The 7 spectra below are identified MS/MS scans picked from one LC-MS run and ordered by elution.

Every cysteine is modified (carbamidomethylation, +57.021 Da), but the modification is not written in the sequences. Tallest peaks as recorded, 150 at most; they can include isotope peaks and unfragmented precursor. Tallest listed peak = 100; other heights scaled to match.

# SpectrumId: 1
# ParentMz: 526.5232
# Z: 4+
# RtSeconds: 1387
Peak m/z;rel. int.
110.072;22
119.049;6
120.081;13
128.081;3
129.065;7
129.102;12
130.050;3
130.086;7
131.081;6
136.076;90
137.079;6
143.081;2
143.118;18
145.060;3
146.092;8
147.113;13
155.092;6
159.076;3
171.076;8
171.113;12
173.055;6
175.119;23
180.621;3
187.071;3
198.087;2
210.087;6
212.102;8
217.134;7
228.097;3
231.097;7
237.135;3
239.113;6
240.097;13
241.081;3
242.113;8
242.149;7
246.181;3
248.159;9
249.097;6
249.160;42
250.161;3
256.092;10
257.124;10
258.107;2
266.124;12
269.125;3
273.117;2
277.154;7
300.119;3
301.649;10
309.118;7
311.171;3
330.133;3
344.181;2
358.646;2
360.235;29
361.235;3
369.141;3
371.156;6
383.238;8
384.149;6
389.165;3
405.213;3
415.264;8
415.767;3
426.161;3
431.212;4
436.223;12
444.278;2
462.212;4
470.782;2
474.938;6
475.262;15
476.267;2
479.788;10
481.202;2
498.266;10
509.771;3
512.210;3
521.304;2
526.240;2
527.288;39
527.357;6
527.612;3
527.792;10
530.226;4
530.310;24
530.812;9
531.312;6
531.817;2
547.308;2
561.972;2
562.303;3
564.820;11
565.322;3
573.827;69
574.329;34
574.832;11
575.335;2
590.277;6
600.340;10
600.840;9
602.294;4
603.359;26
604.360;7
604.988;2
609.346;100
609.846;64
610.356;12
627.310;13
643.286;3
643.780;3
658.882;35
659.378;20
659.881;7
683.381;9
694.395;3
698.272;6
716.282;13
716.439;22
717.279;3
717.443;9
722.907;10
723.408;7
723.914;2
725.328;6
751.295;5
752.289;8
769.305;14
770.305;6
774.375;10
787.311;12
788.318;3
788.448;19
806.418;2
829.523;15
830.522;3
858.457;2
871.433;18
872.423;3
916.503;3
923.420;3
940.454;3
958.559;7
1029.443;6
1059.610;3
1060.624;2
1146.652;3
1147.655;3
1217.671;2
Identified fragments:
  129.065 internal GA
  131.081 internal GT-CO
  143.118 internal AV-CO
  145.060 a2+
  159.076 internal GT
  171.113 internal AV
  173.055 b2+
  175.119 y1+
  180.621 y3++
  187.071 internal EG
  231.097 internal TE
  240.097 internal QE-H2O
  242.149 internal AVA
  256.092 b3-H2O+
  257.124 internal QQ
  258.107 internal QE
  344.181 internal TEL
  360.235 y3+
  361.235 y3+ M+1
  384.149 b4-H2O+
  389.165 internal ASTE
  415.264 y7++
  415.767 y7++ M+1
  431.212 internal STEL
  470.782 y8-H2O++
  475.262 y4+
  476.267 y4+ M+1
  479.788 y8++
  512.210 b5-H2O+
  521.304 y9-H2O++
  530.310 y9++
  530.812 y9++ M+1
  531.312 y9++ M+2
  531.817 y9++ M+3
  564.820 y10-H2O++
  565.322 y10-H2O++ M+1
  573.827 y10++
  574.329 y10++ M+1
  574.832 y10++ M+2
  575.335 y10++ M+3
  600.340 y11-H2O++
  600.840 y11-H2O++ M+1
  603.359 y5+
  604.360 y5+ M+1
  609.346 y11++
  609.846 y11++ M+1
  658.882 y12++
  659.378 y12++ M+1
  659.881 y12++ M+2
  694.395 y13++
  698.272 b7-H2O+
  716.282 b7+
  716.439 y6+
  717.279 b7+ M+1
  717.443 y6+ M+1
  722.907 y14++
  723.408 y14++ M+1
  723.914 y14++ M+2
  769.305 b8-H2O+
  770.305 b8-H2O+ M+1
  829.523 y7+
  830.522 y7+ M+1
  872.423 b17++
  958.559 y8+
  1059.610 y9+
  1146.652 y10+
  1147.655 y10+ M+1
  1217.671 y11+
Candidate sequences:
  DGTQQEGAVASTELLKDGKR 0.99
Error: +1.6 ppm; Backbone bonds with an ion: 14 of 19; From protein: Kin of IRRE-like protein 1 (KIRREL1, Q96J84)

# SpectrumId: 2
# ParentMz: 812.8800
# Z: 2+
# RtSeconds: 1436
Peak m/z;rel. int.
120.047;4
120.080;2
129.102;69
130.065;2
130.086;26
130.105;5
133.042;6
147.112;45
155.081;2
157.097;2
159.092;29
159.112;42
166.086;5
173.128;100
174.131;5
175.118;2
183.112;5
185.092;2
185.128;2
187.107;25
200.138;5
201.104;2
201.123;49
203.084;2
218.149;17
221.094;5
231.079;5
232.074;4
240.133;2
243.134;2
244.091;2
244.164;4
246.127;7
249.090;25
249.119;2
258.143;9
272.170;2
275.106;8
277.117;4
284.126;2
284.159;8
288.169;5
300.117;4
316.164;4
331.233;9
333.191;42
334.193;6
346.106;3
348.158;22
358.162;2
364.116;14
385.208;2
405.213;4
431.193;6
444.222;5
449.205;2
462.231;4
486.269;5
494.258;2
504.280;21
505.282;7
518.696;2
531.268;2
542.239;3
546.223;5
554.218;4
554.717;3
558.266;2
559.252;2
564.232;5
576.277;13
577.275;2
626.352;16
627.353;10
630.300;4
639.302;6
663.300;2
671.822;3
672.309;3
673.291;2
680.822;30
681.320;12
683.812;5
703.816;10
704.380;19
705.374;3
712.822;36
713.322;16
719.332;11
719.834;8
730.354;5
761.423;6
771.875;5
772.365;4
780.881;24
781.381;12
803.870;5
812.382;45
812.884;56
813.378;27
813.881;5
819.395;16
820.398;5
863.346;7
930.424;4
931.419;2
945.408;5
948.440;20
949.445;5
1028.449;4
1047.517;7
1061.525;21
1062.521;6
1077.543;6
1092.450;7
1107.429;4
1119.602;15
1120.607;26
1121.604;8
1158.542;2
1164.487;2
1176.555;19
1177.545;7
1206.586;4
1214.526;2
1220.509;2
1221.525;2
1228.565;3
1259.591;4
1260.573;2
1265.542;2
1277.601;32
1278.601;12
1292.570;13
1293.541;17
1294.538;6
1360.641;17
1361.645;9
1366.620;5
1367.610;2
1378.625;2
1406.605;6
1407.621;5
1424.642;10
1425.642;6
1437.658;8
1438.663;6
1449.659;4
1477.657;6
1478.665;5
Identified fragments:
  129.102 y1-H2O+
  130.086 y1-NH3+
  130.105 y1-H2O+ M+1
  147.112 y1+
  159.092 immonium W
  173.128 a2+
  174.131 a2+ M+1
  183.112 b2-H2O+
  201.123 b2+
  221.094 internal M(+15.99)T-CO
  231.079 internal M(+15.99)T-H2O
  243.134 internal LE
  244.091 internal NE
  249.090 internal M(+15.99)T
  284.159 b3-CH4SO+
  316.164 y2-NH3+
  333.191 y2+
  334.193 y2+ M+1
  346.106 internal M(+15.99)TD-H2O
  348.158 b3+
  358.162 internal DLE
  364.116 internal M(+15.99)TD
  385.208 b4-CH4SO+
  431.193 b4-H2O+
  444.222 y3-H2O+
  449.205 b4+
  462.231 y3+
  531.268 y8++
  546.223 b5-H2O+
  558.266 y4-H2O+
  559.252 y4-NH3+
  564.232 b5+
  576.277 y4+
  577.275 y4+ M+1
  630.300 y10-H2O++
  639.302 y10++
  680.822 y11-CH4SO++
  681.320 y11-CH4SO++ M+1
  703.816 y11-H2O++
  712.822 y11++
  713.322 y11++ M+1
  780.881 precursor-CH4SO++
  781.381 precursor-CH4SO++ M+1
  803.870 precursor-H2O++
  812.884 precursor++
  813.378 precursor++ M+1
  813.881 precursor++ M+2
  819.395 y6+
  820.398 y6+ M+1
  930.424 y7-H2O+
  931.419 y7-H2O+ M+1
  948.440 y7+
  949.445 y7+ M+1
  1061.525 y8+
  1062.521 y8+ M+1
  1158.542 y9-H2O+
  1176.555 y9+
  1228.565 b11-CH4SO+
  1259.591 y10-H2O+
  1260.573 y10-NH3+
  1277.601 y10+
  1278.601 y10+ M+1
  1292.570 b11+
  1360.641 y11-CH4SO+
  1361.645 y11-CH4SO+ M+1
  1424.642 y11+
  1425.642 y11+ M+1
Candidate sequences:
  TVM(+15.99)TDLEDKNEWK 0.99
Error: +0.3 ppm; Backbone bonds with an ion: 10 of 12; From protein: Vesicular integral-membrane protein VIP36 (LMAN2, Q12907)

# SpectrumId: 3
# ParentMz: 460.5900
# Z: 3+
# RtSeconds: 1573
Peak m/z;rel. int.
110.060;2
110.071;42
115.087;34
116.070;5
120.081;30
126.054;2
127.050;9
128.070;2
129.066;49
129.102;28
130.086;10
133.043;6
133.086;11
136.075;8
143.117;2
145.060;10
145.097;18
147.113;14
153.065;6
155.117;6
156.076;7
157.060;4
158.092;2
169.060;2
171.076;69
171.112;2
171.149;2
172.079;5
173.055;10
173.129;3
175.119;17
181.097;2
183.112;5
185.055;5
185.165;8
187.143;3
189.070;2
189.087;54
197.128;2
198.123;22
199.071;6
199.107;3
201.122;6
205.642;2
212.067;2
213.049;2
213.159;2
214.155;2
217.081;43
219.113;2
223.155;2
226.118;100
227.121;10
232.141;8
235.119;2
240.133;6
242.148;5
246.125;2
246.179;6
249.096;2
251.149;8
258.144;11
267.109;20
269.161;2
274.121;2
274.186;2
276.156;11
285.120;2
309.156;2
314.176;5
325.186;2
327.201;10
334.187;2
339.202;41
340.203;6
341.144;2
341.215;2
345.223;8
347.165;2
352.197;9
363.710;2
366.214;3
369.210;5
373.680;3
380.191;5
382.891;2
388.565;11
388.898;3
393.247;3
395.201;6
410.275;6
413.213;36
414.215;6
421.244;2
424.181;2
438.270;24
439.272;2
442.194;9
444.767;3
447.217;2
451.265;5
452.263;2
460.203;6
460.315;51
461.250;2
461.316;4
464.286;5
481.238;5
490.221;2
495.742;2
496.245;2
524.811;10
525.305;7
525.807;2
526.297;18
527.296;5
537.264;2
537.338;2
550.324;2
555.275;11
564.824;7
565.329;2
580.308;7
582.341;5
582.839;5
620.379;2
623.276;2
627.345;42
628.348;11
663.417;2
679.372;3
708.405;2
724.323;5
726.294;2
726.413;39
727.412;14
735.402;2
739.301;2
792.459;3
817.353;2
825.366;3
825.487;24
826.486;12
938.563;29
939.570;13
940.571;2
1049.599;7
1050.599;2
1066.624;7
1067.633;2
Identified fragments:
  110.071 immonium H
  129.102 y1-H2O+
  130.086 y1-NH3+
  147.113 y1+
  189.087 a2+
  199.071 b2-H2O+
  217.081 b2+
  258.144 y2-H2O+
  276.156 y2+
  314.176 y5++
  334.187 internal TLH-H2O
  339.202 internal PQL
  340.203 internal PQL M+1
  341.144 internal DPQ
  341.215 internal QLV
  352.197 internal TLH
  363.710 y6++
  380.191 internal LHE
  388.565 y10+++
  388.898 y10+++ M+1
  395.201 y3-H2O+
  413.213 y3+
  414.215 y3+ M+1
  424.181 b4-H2O+
  438.270 internal PQLV
  439.272 internal PQLV M+1
  442.194 b4+
  451.265 internal VTLH
  481.238 internal TLHE
  524.811 y9-H2O++
  525.305 y9-NH3++
  525.807 y9-NH3++ M+1
  526.297 y4+
  527.296 y4+ M+1
  537.264 b5-H2O+
  537.338 internal PQLVV
  555.275 b5+
  582.341 y10++
  582.839 y10++ M+1
  627.345 y5+
  628.348 y5+ M+1
  708.405 y6-H2O+
  726.413 y6+
  727.412 y6+ M+1
  735.402 b7-H2O+
  825.487 y7+
  826.486 y7+ M+1
  938.563 y8+
  939.570 y8+ M+1
  940.571 y8+ M+2
  1049.599 y9-NH3+
  1050.599 y9-NH3+ M+1
  1066.624 y9+
  1067.633 y9+ M+1
Candidate sequences:
  TDPQLVVTLHEK 0.99
Error: +1.8 ppm; Backbone bonds with an ion: 10 of 11; From protein: Platelet-derived growth factor receptor beta (PDGFRB, P09619)

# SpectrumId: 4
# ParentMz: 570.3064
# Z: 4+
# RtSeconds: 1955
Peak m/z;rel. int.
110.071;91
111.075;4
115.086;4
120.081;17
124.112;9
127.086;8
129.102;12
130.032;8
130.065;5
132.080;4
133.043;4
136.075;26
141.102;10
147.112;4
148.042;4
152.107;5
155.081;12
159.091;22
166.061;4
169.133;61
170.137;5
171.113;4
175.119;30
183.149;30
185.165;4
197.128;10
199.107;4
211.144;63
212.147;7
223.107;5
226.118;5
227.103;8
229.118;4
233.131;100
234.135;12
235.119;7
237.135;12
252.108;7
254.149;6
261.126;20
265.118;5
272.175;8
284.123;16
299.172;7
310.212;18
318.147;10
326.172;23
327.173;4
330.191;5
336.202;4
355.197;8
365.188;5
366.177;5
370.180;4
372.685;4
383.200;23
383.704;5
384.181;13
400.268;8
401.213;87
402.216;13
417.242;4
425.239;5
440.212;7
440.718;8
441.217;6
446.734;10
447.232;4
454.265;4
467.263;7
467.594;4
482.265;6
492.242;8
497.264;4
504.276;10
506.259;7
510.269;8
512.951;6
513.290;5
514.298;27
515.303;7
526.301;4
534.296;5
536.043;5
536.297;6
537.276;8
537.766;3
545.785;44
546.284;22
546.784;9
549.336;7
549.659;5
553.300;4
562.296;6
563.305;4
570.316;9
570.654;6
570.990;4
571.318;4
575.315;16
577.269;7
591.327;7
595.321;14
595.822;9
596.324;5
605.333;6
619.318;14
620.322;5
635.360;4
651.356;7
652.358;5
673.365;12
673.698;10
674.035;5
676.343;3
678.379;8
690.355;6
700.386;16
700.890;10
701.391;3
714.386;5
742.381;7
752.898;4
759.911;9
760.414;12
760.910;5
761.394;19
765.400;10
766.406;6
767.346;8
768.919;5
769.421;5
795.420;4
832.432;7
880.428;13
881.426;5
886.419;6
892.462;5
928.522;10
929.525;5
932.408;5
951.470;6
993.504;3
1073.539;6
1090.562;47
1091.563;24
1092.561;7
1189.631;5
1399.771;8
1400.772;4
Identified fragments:
  110.071 immonium H
  111.075 immonium H M+1
  127.086 internal GP-CO
  155.081 internal GP
  171.113 internal IG
  175.119 y1+
  183.149 internal PL-CO
  197.128 b2-CH4SO+
  199.107 internal PE-CO
  211.144 internal PL
  212.147 internal PL M+1
  227.103 internal PE
  229.118 internal EV
  233.131 a2+
  234.135 a2+ M+1
  235.119 internal HP
  237.135 internal VH
  252.108 internal NH
  254.149 b3-CH4SO+
  261.126 b2+
  284.123 internal GPE
  310.212 internal PLV
  318.147 b3+
  326.172 internal PEV
  327.173 internal PEV M+1
  336.202 internal VVH
  383.200 y6++
  383.704 y6++ M+1
  401.213 y3+
  402.216 y3+ M+1
  425.239 internal PEVV
  440.212 internal PLDN
  440.718 y7++
  441.217 y7++ M+1
  467.263 y12+++
  467.594 y12+++ M+1
  497.264 y8++
  512.951 y13+++
  514.298 y4+
  515.303 y4+ M+1
  537.276 y9-NH3++
  545.785 y9++
  546.284 y9++ M+1
  546.784 y9++ M+2
  562.296 internal PEVVH
  577.269 internal PLDNH
  595.321 y10++
  595.822 y10++ M+1
  596.324 y10++ M+2
  651.356 y5+
  652.358 y5+ M+1
  673.365 y18+++
  673.698 y18+++ M+1
  674.035 y18+++ M+2
  678.379 b7-CH4SO+
  690.355 internal PLDNHI
  700.386 y12++
  700.890 y12++ M+1
  701.391 y12++ M+2
  714.386 a7+
  742.381 b7+
  759.911 y13-H2O++
  760.414 y13-H2O++ M+1
  760.910 y13-H2O++ M+2
  765.400 y6+
  766.406 y6+ M+1
  768.919 y13++
  769.421 y13++ M+1
  880.428 y7+
  881.426 y7+ M+1
  993.504 y8+
  1073.539 y9-NH3+
  1090.562 y9+
  1091.563 y9+ M+1
  1092.561 y9+ M+2
  1189.631 y10+
  1399.771 y12+
  1400.772 y12+ M+1
Candidate sequences:
  M(+15.99)IGPEVVHPLVPLDNHIPER 0.99
Error: +1.1 ppm; Backbone bonds with an ion: 13 of 19; From protein: Syndecan-4 (SDC4, P31431)
Probably mixed in: TTHGLPCLAWASAQAK (3+), giving y1+ 147.112, y4+ 417.242, y5+ 504.276, b5+ 510.269, y6+ 575.315, y7+ 761.394, b7+ 767.346, y8+ 832.432, b9+ 951.470

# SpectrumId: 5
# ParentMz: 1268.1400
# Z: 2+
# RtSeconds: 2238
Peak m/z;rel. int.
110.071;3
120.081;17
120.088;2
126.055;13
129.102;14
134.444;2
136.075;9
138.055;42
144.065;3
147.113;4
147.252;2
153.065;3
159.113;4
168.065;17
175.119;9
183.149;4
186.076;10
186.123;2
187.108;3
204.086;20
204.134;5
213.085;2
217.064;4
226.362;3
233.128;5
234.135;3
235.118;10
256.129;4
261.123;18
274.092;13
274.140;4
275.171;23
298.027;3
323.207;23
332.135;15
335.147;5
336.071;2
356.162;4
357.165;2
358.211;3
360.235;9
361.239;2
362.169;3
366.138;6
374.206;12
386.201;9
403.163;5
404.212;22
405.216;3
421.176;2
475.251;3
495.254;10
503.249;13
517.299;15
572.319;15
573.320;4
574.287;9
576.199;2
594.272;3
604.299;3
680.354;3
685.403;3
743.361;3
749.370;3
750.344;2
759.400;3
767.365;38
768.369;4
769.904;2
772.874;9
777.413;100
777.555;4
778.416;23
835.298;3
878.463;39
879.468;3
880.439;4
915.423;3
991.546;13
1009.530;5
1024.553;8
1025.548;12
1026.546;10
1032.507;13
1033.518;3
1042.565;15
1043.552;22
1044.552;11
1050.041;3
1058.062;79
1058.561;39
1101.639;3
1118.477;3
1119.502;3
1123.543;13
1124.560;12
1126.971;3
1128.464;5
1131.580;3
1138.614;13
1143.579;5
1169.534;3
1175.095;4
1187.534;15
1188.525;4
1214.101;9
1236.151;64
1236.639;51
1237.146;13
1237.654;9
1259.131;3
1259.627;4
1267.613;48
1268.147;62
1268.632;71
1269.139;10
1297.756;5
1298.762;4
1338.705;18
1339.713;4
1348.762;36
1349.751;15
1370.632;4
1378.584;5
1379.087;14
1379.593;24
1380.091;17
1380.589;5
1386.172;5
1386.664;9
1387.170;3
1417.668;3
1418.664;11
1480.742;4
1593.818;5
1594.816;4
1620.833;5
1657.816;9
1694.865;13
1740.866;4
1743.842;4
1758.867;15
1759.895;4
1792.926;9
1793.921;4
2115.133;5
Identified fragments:
  120.081 immonium F
  129.102 y1-H2O+
  136.075 immonium Y
  147.113 y1+
  159.113 a2+
  186.123 y2-H2O+
  187.108 b2+
  204.134 y2+
  233.128 internal PY-CO
  256.129 b3-H2O+
  261.123 internal PY
  274.140 b3+
  275.171 y3+
  323.207 internal PPK
  358.211 internal PLF
  362.169 internal TPY
  374.206 internal PYI
  386.201 y4-H2O+
  403.163 b4-H2O+
  404.212 y4+
  405.216 y4+ M+1
  421.176 b4+
  495.254 internal PPKGD
  503.249 internal PYIE
  517.299 y5+
  574.287 internal PYIEA
  594.272 b12++
  680.354 y6+
  759.400 y7-H2O+
  772.874 b15++
  777.413 y7+
  778.416 y7+ M+1
  878.463 y8+
  879.468 y8+ M+1
  915.423 b9+
  991.546 y9+
  1009.530 y19++
  1058.062 y20++
  1058.561 y20++ M+1
  1123.543 b12-CH4SO+
  1131.580 y21++
  1138.614 y10+
  1169.534 b12-H2O+
  1175.095 y22++
  1187.534 b12+
  1236.151 precursor-CH4SO++
  1259.131 precursor-H2O++
  1259.627 precursor-H2O++ M+1
  1268.147 precursor++
  1348.762 y12+
  1480.742 b15-CH4SO+
  1593.818 b16-CH4SO+
  1594.816 b16-CH4SO+ M+1
  1657.816 b16+
  1694.865 b17-CH4SO+
  1740.866 b17-H2O+
  1758.867 b17+
  1792.926 y17+
  1793.921 y17+ M+1
  2115.133 y20+
Candidate sequences:
  SVSM(+15.99)PPKGDSGQPLFLTPYIEAGK 0.99
Error: -2.9 ppm; Backbone bonds with an ion: 17 of 23; From protein: Probable serine carboxypeptidase CPVL (CPVL, Q9H3G5)

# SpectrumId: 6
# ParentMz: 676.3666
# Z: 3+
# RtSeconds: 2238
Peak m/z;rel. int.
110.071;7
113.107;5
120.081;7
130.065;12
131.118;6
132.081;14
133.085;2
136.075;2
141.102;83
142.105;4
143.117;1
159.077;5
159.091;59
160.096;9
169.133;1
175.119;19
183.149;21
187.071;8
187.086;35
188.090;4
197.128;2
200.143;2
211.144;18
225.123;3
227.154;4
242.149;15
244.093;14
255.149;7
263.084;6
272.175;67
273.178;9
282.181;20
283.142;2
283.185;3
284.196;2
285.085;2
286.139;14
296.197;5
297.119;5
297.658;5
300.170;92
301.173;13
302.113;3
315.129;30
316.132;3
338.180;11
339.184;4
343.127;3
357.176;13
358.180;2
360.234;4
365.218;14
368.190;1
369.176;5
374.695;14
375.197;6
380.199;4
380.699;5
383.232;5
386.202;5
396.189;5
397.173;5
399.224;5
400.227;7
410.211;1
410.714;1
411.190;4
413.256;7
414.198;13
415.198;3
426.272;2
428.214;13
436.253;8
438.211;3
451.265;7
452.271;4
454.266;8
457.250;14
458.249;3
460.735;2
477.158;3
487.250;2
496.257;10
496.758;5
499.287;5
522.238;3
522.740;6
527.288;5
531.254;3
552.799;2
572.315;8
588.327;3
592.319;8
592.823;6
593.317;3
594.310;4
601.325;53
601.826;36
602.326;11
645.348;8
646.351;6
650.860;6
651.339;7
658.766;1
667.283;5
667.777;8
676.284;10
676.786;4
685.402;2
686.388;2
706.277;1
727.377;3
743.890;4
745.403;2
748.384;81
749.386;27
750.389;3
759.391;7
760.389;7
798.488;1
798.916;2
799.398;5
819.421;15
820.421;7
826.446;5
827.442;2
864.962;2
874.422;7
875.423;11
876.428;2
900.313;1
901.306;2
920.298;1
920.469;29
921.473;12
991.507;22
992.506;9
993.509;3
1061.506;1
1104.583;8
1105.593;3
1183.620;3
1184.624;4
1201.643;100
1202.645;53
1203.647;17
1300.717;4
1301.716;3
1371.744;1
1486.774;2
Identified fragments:
  110.071 immonium H
  159.077 internal DA-CO
  159.091 immonium W
  160.096 immonium W M+1
  169.133 internal VP-CO
  175.119 y1+
  183.149 internal PL-CO
  187.071 internal DA
  197.128 internal VP
  211.144 internal PL
  242.149 internal LQ
  244.093 internal QD
  272.175 a2+
  273.178 a2+ M+1
  282.181 internal PLA
  283.142 internal GPQ
  283.185 internal PLA M+1
  286.139 internal DAV
  297.658 y5++
  300.170 b2+
  301.173 b2+ M+1
  315.129 internal QDA
  316.132 internal QDA M+1
  357.176 internal LQD
  358.180 internal LQD M+1
  374.695 y7++
  375.197 y7++ M+1
  383.232 internal PLAT
  400.227 y3+
  410.211 y8++
  410.714 y8++ M+1
  413.256 b3+
  414.198 internal QDAV
  415.198 internal QDAV M+1
  428.214 internal LQDA
  454.266 internal PLATA
  457.250 y4+
  458.249 y4+ M+1
  460.735 y9++
  487.250 y10-H2O++
  496.257 y10++
  496.758 y10++ M+1
  552.799 y11++
  592.319 y12-H2O++
  592.823 y12-H2O++ M+1
  594.310 y5+
  601.325 y12++
  601.826 y12++ M+1
  602.326 y12++ M+2
  650.860 y13++
  727.377 b6+
  743.890 y15++
  748.384 y7+
  749.386 y7+ M+1
  750.389 y7+ M+2
  798.916 y16-H2O++
  819.421 y8+
  820.421 y8+ M+1
  826.446 b7+
  827.442 b7+ M+1
  920.469 y9+
  921.473 y9+ M+1
  991.507 y10+
  992.506 y10+ M+1
  993.509 y10+ M+2
  1104.583 y11+
  1105.593 y11+ M+1
  1184.624 y12-NH3+
  1201.643 y12+
  1202.645 y12+ M+1
  1203.647 y12+ M+2
  1300.717 y13+
  1301.716 y13+ M+1
  1371.744 y14+
  1486.774 y15+
Candidate sequences:
  LWLQDAVPLATAPGHGPQR 0.99
Error: +1.5 ppm; Backbone bonds with an ion: 15 of 18; From protein: Tyrosine-protein kinase receptor UFO (AXL, P30530)

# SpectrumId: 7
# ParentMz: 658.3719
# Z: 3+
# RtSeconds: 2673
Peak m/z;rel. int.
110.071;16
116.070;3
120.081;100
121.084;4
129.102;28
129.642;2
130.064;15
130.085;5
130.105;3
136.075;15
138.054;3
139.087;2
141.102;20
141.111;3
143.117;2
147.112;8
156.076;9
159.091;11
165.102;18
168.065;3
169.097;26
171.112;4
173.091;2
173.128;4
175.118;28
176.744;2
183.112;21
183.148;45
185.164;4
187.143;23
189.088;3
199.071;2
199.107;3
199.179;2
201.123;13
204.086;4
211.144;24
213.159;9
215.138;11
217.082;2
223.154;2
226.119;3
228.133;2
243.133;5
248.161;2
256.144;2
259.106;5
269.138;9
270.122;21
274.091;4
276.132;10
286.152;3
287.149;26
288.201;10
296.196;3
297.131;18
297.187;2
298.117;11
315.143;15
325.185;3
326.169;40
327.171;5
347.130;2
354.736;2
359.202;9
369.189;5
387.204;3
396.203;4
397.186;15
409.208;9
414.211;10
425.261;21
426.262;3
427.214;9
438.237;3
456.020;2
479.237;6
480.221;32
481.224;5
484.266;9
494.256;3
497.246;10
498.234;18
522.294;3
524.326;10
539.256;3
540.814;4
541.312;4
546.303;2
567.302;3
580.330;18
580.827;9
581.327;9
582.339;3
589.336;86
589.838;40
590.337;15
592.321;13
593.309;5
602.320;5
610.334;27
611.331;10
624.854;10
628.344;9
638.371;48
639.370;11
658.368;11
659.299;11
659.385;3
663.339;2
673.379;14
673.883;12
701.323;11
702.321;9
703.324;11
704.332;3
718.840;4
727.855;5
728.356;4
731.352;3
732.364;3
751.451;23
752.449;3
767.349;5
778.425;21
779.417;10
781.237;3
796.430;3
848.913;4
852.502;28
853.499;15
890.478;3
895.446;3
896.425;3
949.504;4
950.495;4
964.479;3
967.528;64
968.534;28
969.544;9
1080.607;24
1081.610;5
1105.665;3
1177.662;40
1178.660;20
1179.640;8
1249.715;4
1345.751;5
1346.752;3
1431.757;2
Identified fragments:
  110.071 immonium H
  141.102 internal PA-CO
  159.091 immonium W
  169.097 internal PA
  173.128 internal VT-CO
  175.118 y1+
  183.112 internal VT-H2O
  183.148 internal LP-CO
  187.143 internal TL-CO
  189.088 internal DT-CO
  199.071 internal DT-H2O
  201.123 internal VT
  211.144 internal LP
  215.138 internal TL
  217.082 internal DT
  228.133 internal IN
  286.152 internal WV
  287.149 a2+
  288.201 y2+
  297.131 b2-H2O+
  298.117 b2-NH3+
  315.143 b2+
  326.169 internal PLD
  327.171 internal PLD M+1
  396.203 b3-H2O+
  397.186 b3-NH3+
  414.211 b3+
  425.261 y3+
  426.262 y3+ M+1
  427.214 internal PLDT
  484.266 y8++
  494.256 internal PAPLD
  497.246 b4-H2O+
  498.234 b4-NH3+
  524.326 y4+
  540.814 y9++
  541.312 y9++ M+1
  580.330 y10-H2O++
  580.827 y10-H2O++ M+1
  581.327 y10-H2O++ M+2
  589.336 y10++
  589.838 y10++ M+1
  590.337 y10++ M+2
  610.334 b5-H2O+
  624.854 y11++
  628.344 b5+
  638.371 y5+
  639.370 y5+ M+1
  658.368 precursor+++
  673.379 y12++
  673.883 y12++ M+1
  751.451 y6+
  752.449 y6+ M+1
  778.425 b7-H2O+
  796.430 b7+
  852.502 y7+
  853.499 y7+ M+1
  949.504 y8-H2O+
  950.495 y8-NH3+
  967.528 y8+
  968.534 y8+ M+1
  969.544 y8+ M+2
  1080.607 y9+
  1081.610 y9+ M+1
  1177.662 y10+
  1178.660 y10+ M+1
  1345.751 y12+
  1346.752 y12+ M+1
  1431.757 b13-H2O+
Candidate sequences:
  QWVTLPAPLDTINVHLR 0.99
Error: +2.2 ppm; Backbone bonds with an ion: 14 of 16; From protein: Lysosomal alpha-glucosidase (GAA, P10253)

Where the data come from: Sample organism: Homo sapiens. Sample details: material: urine; clinical group: healthy; extract: protein fraction (ultrafiltration retentate, digested); fraction: fraction 6; method: LC-MS/MS, Q Exactive. Fragmentation used: HCD.